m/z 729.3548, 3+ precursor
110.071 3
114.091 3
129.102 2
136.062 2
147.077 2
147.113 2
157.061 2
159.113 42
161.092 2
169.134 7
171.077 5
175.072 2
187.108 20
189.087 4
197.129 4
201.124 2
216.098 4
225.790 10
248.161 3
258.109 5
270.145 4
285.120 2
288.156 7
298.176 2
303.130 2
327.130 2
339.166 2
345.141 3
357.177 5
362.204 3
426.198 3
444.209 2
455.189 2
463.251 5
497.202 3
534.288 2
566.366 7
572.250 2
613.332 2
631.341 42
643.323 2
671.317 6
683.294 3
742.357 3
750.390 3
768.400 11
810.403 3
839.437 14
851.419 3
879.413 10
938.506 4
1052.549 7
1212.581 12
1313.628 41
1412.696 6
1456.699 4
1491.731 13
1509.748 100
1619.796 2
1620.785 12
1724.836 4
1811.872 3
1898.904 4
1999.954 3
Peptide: SVTSSSQPVTC[Carbamidomethyl]NVAHPATNTK [0.99]
Mods: carbamidomethylation on C11 | Elemental formula: C89H148N28O34S | Calculated mass: 2185.0433 Da | Precursor error: -0.4 ppm | Bond coverage: 18 of 20 | Specificity: one end was not made by the enzyme
Fragment annotation: [(147.11, "y1 +K"), (248.16, "y2 +T"), (362.20, "y3 +N"), (463.25, "y4 +T"), (534.29, "y5 +A"), (631.34, "y6 +P"), (768.40, "y7 +H"), (839.44, "y8 +A"), (938.51, "y9 +V"), (1052.55, "y10 +N"), (1212.58, "y11 +C[Carbamidomethyl]"), (1313.63, "y12 +T"), (1412.70, "y13 +V"), (1509.75, "y14 +P"), (1724.84, "y16 +SQ"), (1811.87, "y17 +S"), (1898.90, "y18 +S"), (1999.95, "y19 +T"), (187.11, "b2 +SV"), (288.16, "b3 +T"), (129.10, "y1-18"), (613.33, "y6-18"), (750.39, "y7-18"), (1491.73, "y14-18"), (1619.80, "y15-18"), (1620.79, "y15-17"), (810.40, "y15-18^2"), (270.15, "b3-18"), (357.18, "b4-18"), (444.21, "b5-18"), (159.11, "a2"), (147.08, "int. SS-28"), (157.06, "int. SS-18"), (161.09, "int. TS-28"), (169.13, "int. PV-28"), (171.08, "int. TS-18"), (175.07, "int. SS"), (189.09, "int. TS"), (197.13, "int. PV"), (201.12, "int. VT"), (216.10, "int. SQ"), (285.12, "int. SSQ-18"), (298.18, "int. PVT"), (303.13, "int. SSQ"), (572.25, "int. PVTC[Carbamidomethyl]N"), (671.32, "int. PVTC[Carbamidomethyl]NV"), (110.07, "H immonium")]

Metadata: The biological source of the sample is Mus musculus. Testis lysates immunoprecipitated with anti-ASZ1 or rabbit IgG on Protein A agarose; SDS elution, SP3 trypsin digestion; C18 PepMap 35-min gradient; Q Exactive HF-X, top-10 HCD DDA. Sample details: material: testis; genotype: wild type; time: adult; extract: immunoprecipitate. Protease used: trypsin. These are deconvoluted peaks, so an ion of higher charge, the precursor included, can appear at its 1+ m/z.